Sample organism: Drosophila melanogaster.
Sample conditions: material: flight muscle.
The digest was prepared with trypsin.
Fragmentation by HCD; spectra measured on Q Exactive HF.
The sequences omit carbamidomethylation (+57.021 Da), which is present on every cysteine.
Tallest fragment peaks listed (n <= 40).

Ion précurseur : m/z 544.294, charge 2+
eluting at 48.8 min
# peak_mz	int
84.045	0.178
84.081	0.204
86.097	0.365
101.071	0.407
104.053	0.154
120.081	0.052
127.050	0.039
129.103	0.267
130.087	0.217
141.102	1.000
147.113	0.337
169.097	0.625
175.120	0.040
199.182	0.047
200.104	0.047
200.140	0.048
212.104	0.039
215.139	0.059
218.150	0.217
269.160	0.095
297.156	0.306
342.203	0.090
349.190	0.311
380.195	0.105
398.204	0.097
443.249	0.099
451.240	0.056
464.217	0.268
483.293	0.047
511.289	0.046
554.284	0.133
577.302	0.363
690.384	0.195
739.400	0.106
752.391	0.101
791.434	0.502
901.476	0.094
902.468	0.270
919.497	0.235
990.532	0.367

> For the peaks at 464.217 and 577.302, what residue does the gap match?
Observed difference: 113.085. Matching residue: leucine or isoleucine (L/I). Residue mass: 113.084.

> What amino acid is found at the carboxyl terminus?
K = lysine.

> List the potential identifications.
PAQTLLDMAK - almost certain

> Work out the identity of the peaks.
84.045 (Imm-Q-NH3), 84.081 (Imm-K-NH3), 86.097 (Imm-L/I), 101.071 (Imm-Q), 104.053 (Imm-M), 129.103 (y1-H2O+), 130.087 (y1-NH3+), 141.102 (a2+), 147.113 (y1+), 169.097 (b2+), 200.104 (internal AQ), 200.140 (y2-H2O+), 215.139 (internal TL), 218.150 (y2+), 269.160 (a3+), 297.156 (b3+), 342.203 (internal LLD), 349.190 (y3+), 380.195 (b4-H2O+), 398.204 (b4+), 443.249 (internal TLLD), 451.240 (y8-H2O++), 464.217 (y4+), 483.293 (a5+), 511.289 (b5+), 577.302 (y5+), 690.384 (y6+), 739.400 (b7+), 791.434 (y7+), 901.476 (y8-H2O+), 902.468 (y8-NH3+), 919.497 (y8+), 990.532 (y9+)

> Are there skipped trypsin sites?
None present.